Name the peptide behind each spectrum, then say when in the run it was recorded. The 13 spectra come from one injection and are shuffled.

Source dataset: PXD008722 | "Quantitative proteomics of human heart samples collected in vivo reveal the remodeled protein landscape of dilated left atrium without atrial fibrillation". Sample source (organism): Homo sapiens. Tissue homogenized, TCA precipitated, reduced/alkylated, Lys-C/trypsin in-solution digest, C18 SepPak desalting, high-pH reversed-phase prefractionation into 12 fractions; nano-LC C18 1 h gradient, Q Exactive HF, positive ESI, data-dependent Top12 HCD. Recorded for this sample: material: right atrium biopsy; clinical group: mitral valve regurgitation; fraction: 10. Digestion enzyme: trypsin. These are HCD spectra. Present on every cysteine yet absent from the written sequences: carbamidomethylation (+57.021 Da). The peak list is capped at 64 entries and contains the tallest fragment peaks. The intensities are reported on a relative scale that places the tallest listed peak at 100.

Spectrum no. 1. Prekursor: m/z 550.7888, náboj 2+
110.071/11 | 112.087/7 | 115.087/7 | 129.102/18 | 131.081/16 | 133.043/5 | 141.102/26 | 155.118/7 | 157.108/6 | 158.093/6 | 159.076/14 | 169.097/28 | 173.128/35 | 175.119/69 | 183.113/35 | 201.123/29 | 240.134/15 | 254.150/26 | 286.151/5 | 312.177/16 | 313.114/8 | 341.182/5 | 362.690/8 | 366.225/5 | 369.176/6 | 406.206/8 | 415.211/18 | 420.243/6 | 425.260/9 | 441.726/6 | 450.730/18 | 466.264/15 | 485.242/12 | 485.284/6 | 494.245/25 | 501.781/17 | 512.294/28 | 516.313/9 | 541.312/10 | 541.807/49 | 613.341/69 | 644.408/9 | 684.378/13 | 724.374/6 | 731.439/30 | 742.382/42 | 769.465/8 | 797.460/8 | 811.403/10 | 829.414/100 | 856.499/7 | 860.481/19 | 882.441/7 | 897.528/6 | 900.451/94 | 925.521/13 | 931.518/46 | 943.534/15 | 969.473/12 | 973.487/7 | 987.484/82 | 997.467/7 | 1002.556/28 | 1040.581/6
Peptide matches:
  LSASETSLHR: 0.99
Matched peaks:
829.41 → y7
900.45 → y8
987.48 → y9
613.34 → y5
175.12 → y1
742.38 → y6
173.13 → a2
183.11 → b2-H2O
201.12 → b2
512.29 → y4
254.15 → b3-H2O
494.25 → y9 2+
450.73 → y8 2+
415.21 → y7 2+
131.08 → SA-CO internal
312.18 → y2
159.08 → SA internal
485.24 → y9-H2O 2+
969.47 → y9-H2O
110.07 → H immonium
811.40 → y7-H2O
425.26 → y3
406.21 → y7-H2O 2+
362.69 → y6-H2O 2+
882.44 → y8-H2O
112.09 → R-NH3 immonium
724.37 → y6-H2O
157.11 → y1-H2O
158.09 → y1-NH3
441.73 → y8-H2O 2+
341.18 → b4-H2O
Apparently also in the isolation window: RSLQAQLQR (2+, m/z 550.32): b4 485.28, b6 684.38, b7 797.46, y7 856.50, b8 925.52, y8 943.53
Eluted at 14.1 min

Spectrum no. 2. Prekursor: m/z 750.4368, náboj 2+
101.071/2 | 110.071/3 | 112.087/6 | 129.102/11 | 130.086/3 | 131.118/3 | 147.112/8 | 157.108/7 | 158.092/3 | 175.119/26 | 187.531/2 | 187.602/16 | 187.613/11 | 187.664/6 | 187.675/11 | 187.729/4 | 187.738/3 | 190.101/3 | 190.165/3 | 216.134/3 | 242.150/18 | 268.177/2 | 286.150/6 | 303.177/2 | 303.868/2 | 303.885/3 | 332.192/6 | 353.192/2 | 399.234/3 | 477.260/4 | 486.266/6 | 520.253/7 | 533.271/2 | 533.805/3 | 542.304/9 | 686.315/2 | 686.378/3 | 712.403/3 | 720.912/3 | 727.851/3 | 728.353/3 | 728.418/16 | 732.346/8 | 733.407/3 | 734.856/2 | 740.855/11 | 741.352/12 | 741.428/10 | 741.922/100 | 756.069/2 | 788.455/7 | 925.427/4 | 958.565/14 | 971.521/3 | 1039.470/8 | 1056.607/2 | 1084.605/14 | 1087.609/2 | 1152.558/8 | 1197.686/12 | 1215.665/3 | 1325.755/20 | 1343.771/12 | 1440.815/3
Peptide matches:
  RKQEAVSATIIQR: 0.99
Matched peaks:
741.92 → precursor-NH3 2+
175.12 → y1
1325.76 → b12
242.15 → IQ internal
958.57 → y9
1084.61 → b10
1343.77 → y12
1197.69 → b11
741.43 → precursor-H2O 2+
542.30 → b4
788.46 → y7
157.11 → y1-H2O
286.15 → y2-NH3
486.27 → b9 2+
112.09 → R-NH3 immonium
477.26 → b9-H2O 2+
1215.67 → y11
533.81 → b10-H2O 2+
712.40 → b6
971.52 → b9
158.09 → y1-NH3
399.23 → y3-NH3
1056.61 → a10
268.18 → b2-NH3
303.18 → y2
1087.61 → y10
101.07 → Q immonium
Eluted at 16.2 min

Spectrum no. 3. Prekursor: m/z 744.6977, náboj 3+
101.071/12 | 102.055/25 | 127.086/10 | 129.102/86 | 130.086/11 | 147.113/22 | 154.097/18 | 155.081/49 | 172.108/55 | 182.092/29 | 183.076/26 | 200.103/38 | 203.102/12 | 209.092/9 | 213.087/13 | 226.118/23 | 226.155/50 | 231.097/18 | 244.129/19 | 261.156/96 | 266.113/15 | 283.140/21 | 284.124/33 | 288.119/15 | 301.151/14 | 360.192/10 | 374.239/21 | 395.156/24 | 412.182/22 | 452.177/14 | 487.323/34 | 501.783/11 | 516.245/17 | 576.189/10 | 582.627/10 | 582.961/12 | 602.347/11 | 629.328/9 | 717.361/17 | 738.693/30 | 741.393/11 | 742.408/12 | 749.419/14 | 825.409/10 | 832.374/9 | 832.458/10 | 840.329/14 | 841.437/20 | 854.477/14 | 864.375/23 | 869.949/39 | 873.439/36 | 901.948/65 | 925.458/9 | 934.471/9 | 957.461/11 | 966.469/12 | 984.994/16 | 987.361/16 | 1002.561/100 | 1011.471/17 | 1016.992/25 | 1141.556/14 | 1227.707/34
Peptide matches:
  QATEGPCNM[+15.9949]PKPGVFDLINK: 0.99
Matched peaks:
1002.56 → y9
261.16 → y2
129.10 → y1-H2O
901.95 → y16 2+
172.11 → a2
226.16 → PK internal
155.08 → GP internal
869.95 → y16-CH4SO 2+
200.10 → b2
873.44 → y15 2+
1227.71 → y11
487.32 → y4
284.12 → b3-NH3
738.69 → precursor-H2O 3+
182.09 → b2-H2O
183.08 → b2-NH3
1016.99 → y18 2+
102.06 → E immonium
864.38 → b16-H2O 2+
147.11 → y1
412.18 → b4-H2O
283.14 → b3-H2O
374.24 → y3
841.44 → y15-CH4SO 2+
244.13 → y2-NH3
231.10 → TE internal
516.25 → PGVFD internal
984.99 → y18-CH4SO 2+
987.36 → b9-H2O
288.12 → TEG internal
840.33 → b8-H2O
749.42 → y6
301.15 → b3
213.09 → TE-H2O internal
101.07 → a1
203.10 → TE-CO internal
966.47 → y17 2+
602.35 → y5
130.09 → y1-NH3
501.78 → y9 2+
957.46 → y17-H2O 2+
127.09 → GP-CO internal
629.33 → PGVFDL internal
934.47 → y17-CH4SO 2+
Eluted at 41.6 min

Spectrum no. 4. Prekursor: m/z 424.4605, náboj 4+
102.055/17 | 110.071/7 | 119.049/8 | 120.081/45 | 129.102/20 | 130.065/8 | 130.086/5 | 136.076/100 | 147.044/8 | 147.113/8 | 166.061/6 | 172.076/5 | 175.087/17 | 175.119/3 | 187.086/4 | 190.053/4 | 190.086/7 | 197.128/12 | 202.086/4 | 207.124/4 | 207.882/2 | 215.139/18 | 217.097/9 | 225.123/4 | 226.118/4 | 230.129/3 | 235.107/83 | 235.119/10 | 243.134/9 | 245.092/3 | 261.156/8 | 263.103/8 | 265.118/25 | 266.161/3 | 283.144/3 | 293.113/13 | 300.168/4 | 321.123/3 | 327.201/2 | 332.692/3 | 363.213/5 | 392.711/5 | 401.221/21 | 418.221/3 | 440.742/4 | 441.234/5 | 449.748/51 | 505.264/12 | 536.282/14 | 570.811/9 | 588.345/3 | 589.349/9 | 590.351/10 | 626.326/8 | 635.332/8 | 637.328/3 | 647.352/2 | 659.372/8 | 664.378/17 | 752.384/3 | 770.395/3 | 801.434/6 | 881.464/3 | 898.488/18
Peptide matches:
  DFYELEPHKFQNK: 0.99
Matched peaks:
136.08 → Y immonium
235.11 → a2
449.75 → y7 2+
120.08 → F immonium
265.12 → YE-CO internal
401.22 → y6 2+
129.10 → y1-H2O
898.49 → y7
215.14 → EL-CO internal
102.06 → E immonium
664.38 → y5
536.28 → y4
293.11 → YE internal
505.26 → y8-H2O 2+
235.12 → PH internal
243.13 → EL internal
570.81 → y9 2+
626.33 → y10-H2O 2+
263.10 → b2
147.11 → y1
261.16 → y2
635.33 → y10 2+
110.07 → H immonium
801.43 → y6
392.71 → y6-NH3 2+
130.09 → y1-NH3
363.21 → PHK internal
441.23 → y7-NH3 2+
207.12 → PH-CO internal
225.12 → EL-H2O internal
300.17 → y7 3+
881.46 → y7-NH3
245.09 → b2-H2O
752.38 → PHKFQN internal
266.16 → HK internal
332.69 → y5 2+
647.35 → y5-NH3
Eluted at 32.9 min

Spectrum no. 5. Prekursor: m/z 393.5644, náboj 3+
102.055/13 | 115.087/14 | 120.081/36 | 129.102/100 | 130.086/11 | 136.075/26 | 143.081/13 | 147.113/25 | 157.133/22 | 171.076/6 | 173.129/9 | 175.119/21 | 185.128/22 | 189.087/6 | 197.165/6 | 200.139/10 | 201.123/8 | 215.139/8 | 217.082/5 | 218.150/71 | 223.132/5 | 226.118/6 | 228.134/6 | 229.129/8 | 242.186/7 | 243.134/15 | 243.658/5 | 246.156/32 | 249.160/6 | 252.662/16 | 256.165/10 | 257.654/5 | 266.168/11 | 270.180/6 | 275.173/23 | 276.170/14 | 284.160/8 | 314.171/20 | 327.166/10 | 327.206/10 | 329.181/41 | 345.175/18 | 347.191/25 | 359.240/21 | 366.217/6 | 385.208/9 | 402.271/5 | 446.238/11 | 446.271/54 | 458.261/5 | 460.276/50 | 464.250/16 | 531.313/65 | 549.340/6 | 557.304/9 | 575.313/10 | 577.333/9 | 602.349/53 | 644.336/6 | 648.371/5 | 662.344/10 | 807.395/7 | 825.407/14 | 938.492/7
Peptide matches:
  FKSTIAALEAK: 0.99
Matched peaks:
129.10 → y1-H2O
218.15 → y2
531.31 → y5
602.35 → y6
460.28 → y4
329.18 → y3-H2O
120.08 → F immonium
347.19 → y3
147.11 → y1
314.17 → ALE internal
464.25 → b4
276.17 → b2
102.06 → E immonium
130.09 → y1-NH3
446.24 → b4-H2O
200.14 → y2-H2O
256.17 → IAA internal
385.21 → AALE internal
577.33 → b5
201.12 → y2-NH3
549.34 → a5
648.37 → b6
Eluted at 27.6 min

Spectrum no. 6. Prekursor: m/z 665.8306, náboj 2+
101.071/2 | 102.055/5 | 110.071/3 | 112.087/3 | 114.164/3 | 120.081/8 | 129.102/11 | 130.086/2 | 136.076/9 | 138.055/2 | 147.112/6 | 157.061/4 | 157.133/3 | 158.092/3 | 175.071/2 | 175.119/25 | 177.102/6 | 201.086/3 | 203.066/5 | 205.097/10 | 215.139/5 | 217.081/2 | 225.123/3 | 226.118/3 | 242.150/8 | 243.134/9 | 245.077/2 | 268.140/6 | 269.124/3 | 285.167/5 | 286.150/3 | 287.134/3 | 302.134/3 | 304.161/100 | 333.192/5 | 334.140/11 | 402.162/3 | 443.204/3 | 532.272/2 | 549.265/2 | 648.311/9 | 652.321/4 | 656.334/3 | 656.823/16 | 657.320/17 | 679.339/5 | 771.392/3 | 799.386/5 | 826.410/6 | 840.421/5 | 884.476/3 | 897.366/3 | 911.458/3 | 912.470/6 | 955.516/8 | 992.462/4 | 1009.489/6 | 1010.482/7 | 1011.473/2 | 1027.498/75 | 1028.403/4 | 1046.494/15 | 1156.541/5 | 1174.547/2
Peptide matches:
  QRGYFFLDER: 0.99
Matched peaks:
304.16 → y2
1027.50 → b8
175.12 → y1
657.32 → precursor-NH3 2+
656.82 → precursor-H2O 2+
1046.49 → y8
136.08 → Y immonium
120.08 → F immonium
1009.49 → b8-H2O
268.14 → b2-NH3
826.41 → y6
912.47 → b7
679.34 → y5
799.39 → b6
1156.54 → b9
285.17 → b2
102.06 → E immonium
652.32 → b5
286.15 → y2-H2O
158.09 → y1-NH3
287.13 → y2-NH3
884.48 → a7
112.09 → R-NH3 immonium
771.39 → a6
402.16 → y3-NH3
532.27 → y4
101.07 → a1
217.08 → DE-CO internal
245.08 → DE internal
Eluted at 39.1 min

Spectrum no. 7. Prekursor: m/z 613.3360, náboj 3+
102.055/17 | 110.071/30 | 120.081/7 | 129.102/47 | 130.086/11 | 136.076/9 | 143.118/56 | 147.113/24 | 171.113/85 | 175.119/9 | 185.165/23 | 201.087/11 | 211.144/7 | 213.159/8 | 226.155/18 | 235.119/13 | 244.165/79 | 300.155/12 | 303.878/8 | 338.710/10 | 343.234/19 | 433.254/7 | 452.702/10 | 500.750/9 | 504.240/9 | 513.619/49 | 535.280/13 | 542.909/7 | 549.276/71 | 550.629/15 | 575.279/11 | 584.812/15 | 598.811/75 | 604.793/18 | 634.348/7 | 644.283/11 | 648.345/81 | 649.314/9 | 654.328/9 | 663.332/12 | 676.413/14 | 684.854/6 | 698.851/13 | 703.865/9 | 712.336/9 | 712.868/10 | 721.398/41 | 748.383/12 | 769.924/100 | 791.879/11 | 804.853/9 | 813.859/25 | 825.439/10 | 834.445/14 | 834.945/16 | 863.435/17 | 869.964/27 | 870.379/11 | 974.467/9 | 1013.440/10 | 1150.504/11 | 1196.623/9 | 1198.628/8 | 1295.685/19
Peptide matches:
  VAEPPQRPASEPHVVPK: 0.99
Matched peaks:
769.92 → y14 2+
171.11 → b2
244.17 → y2
143.12 → a2
513.62 → y14 3+
129.10 → y1-H2O
721.40 → y13 2+
110.07 → H immonium
869.96 → y16 2+
147.11 → y1
343.23 → y3
226.16 → y2-H2O
102.06 → E immonium
834.95 → y15 2+ 13C
834.45 → y15 2+
676.41 → y6
698.85 → b13 2+
235.12 → PH internal
748.38 → b14 2+
300.16 → b3
201.09 → AE internal
130.09 → y1-NH3
338.71 → y6 2+
825.44 → y15-H2O 2+
433.25 → PHVV internal
Eluted at 18.5 min

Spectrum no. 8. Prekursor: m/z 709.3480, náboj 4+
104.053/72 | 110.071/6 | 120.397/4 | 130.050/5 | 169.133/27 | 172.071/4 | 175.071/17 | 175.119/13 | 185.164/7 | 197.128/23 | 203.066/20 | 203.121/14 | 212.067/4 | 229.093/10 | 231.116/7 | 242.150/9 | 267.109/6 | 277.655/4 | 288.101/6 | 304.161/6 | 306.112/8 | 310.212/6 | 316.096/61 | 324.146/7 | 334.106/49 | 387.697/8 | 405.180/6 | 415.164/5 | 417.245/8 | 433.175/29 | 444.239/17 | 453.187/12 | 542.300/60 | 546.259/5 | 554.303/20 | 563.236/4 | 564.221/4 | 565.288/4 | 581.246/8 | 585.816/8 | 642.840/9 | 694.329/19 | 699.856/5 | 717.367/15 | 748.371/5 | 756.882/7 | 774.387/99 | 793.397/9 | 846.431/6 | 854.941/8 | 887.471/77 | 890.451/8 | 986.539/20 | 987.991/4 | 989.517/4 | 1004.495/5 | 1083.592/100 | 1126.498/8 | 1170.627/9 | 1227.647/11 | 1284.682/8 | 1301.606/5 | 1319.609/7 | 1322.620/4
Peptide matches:
  DSMVIQWHEPVNNGGSPVIGYHLER: 0.99
Matched peaks:
1083.59 → y9
774.39 → y6
887.47 → y7
104.05 → M immonium
316.10 → b3-H2O
542.30 → y9 2+
334.11 → b3
433.18 → b4
169.13 → PV-CO internal
197.13 → PV internal
986.54 → y8
203.07 → b2
554.30 → y4
444.24 → y7 2+
175.07 → a2
717.37 → y5
203.12 → MV-CO internal
175.12 → y1
453.19 → WHE internal
1227.65 → y11
229.09 → NN internal
242.15 → IQ internal
1170.63 → y10
642.84 → y12 2+
387.70 → y6 2+
581.25 → QWHE internal
854.94 → y16 2+
1126.50 → b9
417.25 → y3
306.11 → a3
585.82 → y10 2+
231.12 → MV internal
324.15 → WH internal
756.88 → y14 2+
405.18 → a4
267.11 → HE internal
846.43 → y16-NH3 2+
304.16 → y2
310.21 → PVI internal
110.07 → H immonium
415.16 → b4-H2O
748.37 → y14-NH3 2+
546.26 → b5
699.86 → y13 2+
987.99 → y18 2+
565.29 → IQWH internal
172.07 → NG internal
1322.62 → b11
277.66 → y4 2+
Eluted at 50.7 min

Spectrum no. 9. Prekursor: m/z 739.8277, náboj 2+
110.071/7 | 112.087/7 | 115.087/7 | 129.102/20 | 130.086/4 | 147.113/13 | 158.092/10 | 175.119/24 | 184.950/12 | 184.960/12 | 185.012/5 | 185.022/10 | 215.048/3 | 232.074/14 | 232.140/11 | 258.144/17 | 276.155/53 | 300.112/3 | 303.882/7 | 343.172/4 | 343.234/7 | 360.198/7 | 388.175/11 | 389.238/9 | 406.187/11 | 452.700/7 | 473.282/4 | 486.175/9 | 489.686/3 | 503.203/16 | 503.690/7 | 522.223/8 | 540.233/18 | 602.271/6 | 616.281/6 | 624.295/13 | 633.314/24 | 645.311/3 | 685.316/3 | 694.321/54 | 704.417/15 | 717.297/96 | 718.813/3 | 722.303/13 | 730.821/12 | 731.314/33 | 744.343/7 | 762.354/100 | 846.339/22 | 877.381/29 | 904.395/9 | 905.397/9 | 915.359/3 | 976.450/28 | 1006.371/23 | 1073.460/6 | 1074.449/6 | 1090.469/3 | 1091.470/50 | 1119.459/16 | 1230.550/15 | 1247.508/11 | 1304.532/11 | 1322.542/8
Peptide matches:
  ACRDVDECLQGR: 0.99
Matched peaks:
762.35 → y6
717.30 → b6
1091.47 → y9
731.31 → precursor-NH3 2+
877.38 → y7
976.45 → y8
633.31 → y5
175.12 → y1
1006.37 → b8
846.34 → b7
1119.46 → b9
503.20 → b4
1230.55 → y10-NH3
232.07 → b2
624.30 → y10 2+
730.82 → precursor-H2O 2+
1247.51 → b10
1304.53 → b11
388.18 → b3
232.14 → y2
158.09 → y1-NH3
486.18 → b4-NH3
360.20 → y3
744.34 → y6-H2O
503.69 → b8 2+
112.09 → R-NH3 immonium
1073.46 → y9-H2O
616.28 → y5-NH3
602.27 → b5
1074.45 → y9-NH3
473.28 → y4
343.17 → y3-NH3
Eluted at 15.3 min

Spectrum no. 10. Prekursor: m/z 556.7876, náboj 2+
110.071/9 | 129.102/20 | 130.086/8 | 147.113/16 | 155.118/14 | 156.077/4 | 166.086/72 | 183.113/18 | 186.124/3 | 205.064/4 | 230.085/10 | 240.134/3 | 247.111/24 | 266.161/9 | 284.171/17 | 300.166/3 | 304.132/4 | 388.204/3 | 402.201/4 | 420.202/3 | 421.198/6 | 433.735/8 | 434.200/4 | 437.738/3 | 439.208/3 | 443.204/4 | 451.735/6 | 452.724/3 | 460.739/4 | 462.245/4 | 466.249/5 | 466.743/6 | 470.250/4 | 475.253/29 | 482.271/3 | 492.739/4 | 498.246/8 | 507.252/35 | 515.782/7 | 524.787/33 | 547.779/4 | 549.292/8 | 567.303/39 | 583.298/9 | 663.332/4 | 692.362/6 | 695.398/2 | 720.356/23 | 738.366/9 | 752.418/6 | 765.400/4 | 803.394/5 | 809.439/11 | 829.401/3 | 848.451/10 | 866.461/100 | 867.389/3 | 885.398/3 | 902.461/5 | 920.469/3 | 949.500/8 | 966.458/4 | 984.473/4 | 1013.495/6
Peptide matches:
  VM[+15.9949]GGGKPWHK: 0.99
Matched peaks:
866.46 → y8
567.30 → y4
507.25 → y9 2+
524.79 → precursor-CH4SO 2+
475.25 → y9-CH4SO 2+
247.11 → b2
129.10 → y1-H2O
183.11 → b2-CH4SO
284.17 → y2
147.11 → y1
809.44 → y7
110.07 → H immonium
266.16 → y2-H2O
433.74 → y8 2+
549.29 → y4-H2O
130.09 → y1-NH3
949.50 → y9-CH4SO
421.20 → PWH internal
752.42 → y6
1013.50 → y9
902.46 → b9-CH4SO
966.46 → b9
205.06 → M[+15.9949]G internal
304.13 → b3
547.78 → precursor-H2O 2+
470.25 → y3
765.40 → b8-CH4SO
186.12 → GK internal
829.40 → b8
482.27 → b6-CH4SO
240.13 → b3-CH4SO
300.17 → GGGK internal
695.40 → y5
Eluted at 6.5 min

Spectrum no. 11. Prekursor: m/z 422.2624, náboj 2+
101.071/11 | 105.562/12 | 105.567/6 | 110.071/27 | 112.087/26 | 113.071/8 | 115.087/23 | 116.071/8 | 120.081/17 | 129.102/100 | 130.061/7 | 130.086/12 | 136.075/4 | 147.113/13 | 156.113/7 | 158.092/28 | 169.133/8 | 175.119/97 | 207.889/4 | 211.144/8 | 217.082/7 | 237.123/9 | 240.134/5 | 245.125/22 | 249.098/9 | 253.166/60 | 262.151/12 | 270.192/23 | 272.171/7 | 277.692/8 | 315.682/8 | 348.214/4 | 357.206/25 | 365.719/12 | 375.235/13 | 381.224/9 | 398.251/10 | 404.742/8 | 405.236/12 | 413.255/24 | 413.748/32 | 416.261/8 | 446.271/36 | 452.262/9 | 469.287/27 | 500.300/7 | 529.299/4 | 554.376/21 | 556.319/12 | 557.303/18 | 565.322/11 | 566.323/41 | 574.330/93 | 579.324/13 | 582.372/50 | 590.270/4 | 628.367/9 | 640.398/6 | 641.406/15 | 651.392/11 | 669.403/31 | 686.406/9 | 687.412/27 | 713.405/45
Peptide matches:
  LRQALSR: 0.95
Matched peaks:
175.12 → y1
574.33 → y5
253.17 → b2-NH3
582.37 → b5
713.41 → y6-NH3
446.27 → y4
413.75 → precursor-NH3 2+
669.40 → b6
158.09 → y1-NH3
469.29 → b4
112.09 → R-NH3 immonium
357.21 → y6-NH3 2+
413.26 → precursor-H2O 2+
270.19 → b2
245.13 → y2-NH3
554.38 → a5
557.30 → y5-NH3
641.41 → a6
375.24 → y3
365.72 → y6 2+
556.32 → y5-H2O
262.15 → y2
651.39 → b6-H2O
101.07 → Q immonium
398.25 → b3
381.22 → b3-NH3
452.26 → b4-NH3
Eluted at 7.9 min

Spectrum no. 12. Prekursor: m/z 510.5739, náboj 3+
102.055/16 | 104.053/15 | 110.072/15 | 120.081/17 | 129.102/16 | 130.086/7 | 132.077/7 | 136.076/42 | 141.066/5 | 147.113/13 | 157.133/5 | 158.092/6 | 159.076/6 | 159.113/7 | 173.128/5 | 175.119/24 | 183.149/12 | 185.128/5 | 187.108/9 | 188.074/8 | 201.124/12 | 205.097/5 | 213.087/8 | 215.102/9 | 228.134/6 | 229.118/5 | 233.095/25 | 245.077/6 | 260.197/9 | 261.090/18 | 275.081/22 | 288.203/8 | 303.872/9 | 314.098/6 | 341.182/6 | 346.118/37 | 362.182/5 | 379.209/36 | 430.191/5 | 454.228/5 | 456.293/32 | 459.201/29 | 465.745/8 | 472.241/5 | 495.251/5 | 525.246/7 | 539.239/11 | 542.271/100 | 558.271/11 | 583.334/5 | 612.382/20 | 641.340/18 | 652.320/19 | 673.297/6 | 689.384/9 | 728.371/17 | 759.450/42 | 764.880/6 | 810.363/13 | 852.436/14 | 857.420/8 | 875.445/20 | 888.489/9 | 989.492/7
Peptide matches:
  NCAIVDESVYGFR: 0.99
Matched peaks:
542.27 → y4
136.08 → Y immonium
346.12 → b3
379.21 → y3
459.20 → b4
175.12 → y1
275.08 → b2
641.34 → y5
728.37 → y6
120.08 → F immonium
102.06 → E immonium
558.27 → b5
215.10 → VD internal
187.11 → SV internal
857.42 → y7
159.11 → SV-CO internal
525.25 → y4-NH3
158.09 → y1-NH3
245.08 → DE internal
673.30 → b6
205.10 → GF internal
157.13 → AI-CO internal
185.13 → AI internal
362.18 → y3-NH3
Eluted at 44.5 min

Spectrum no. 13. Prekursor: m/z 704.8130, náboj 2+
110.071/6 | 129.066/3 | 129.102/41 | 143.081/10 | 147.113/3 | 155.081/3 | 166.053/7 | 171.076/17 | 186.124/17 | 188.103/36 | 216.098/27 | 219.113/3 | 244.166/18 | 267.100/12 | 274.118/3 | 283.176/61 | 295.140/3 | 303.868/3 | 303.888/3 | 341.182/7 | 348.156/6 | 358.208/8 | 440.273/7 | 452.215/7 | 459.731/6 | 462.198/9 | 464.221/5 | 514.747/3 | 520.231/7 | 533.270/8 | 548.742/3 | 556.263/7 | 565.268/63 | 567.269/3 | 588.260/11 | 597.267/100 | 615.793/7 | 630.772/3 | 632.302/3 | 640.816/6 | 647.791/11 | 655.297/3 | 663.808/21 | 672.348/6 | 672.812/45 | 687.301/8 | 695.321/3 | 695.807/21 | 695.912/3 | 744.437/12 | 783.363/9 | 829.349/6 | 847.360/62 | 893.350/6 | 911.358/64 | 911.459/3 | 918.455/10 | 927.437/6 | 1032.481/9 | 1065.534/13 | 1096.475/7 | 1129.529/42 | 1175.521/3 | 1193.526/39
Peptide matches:
  NTPGKPM[+15.9949]REDTM[+15.9949]: 0.99
Matched peaks:
597.27 → y10 2+
911.36 → y7
565.27 → y10-CH4SO 2+
847.36 → y7-CH4SO
283.18 → PGK internal
672.81 → precursor-CH4SO 2+
1129.53 → y10-CH4SO
1193.53 → y10
188.10 → a2
216.10 → b2
695.81 → precursor-H2O 2+
267.10 → y2
647.79 → y11 2+
588.26 → y10-H2O 2+
1032.48 → y9-CH4SO
1096.48 → y9
166.05 → y1
520.23 → y8 2+
615.79 → y11-CH4SO 2+
893.35 → y7-H2O
1175.52 → y10-H2O
548.74 → y9 2+
295.14 → b3-H2O
Eluted at 6.4 min